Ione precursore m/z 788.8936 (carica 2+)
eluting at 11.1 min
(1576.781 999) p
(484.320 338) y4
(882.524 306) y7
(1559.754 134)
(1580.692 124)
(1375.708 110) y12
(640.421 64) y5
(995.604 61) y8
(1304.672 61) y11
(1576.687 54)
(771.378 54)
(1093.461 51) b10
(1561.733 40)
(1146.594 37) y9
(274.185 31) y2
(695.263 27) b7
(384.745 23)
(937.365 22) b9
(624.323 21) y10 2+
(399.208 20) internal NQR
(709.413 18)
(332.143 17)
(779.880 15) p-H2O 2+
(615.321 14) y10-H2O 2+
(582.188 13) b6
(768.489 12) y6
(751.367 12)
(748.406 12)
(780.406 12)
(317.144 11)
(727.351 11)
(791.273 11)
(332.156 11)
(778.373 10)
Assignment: SNAGTC(+47.98)INQRPIVR [0.90]
Modifications: trioxidation on C6 | Mass error: -3.9 ppm | Backbone bonds with an ion: 10 of 13 | Protein's organism: Akkermansia muciniphila | Observed mass: 1575.773 Da

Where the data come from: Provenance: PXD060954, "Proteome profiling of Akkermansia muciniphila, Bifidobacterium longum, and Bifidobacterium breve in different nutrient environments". The analysed material came from Akkermansia muciniphila ATCC BAA-835. Recorded for this sample: strain: ATCC BAA-835; treatment: monoculture; medium: BHI base medium; material: cell pellet; time: 24 h. Cleaved with trypsin. Run on timsTOF Pro.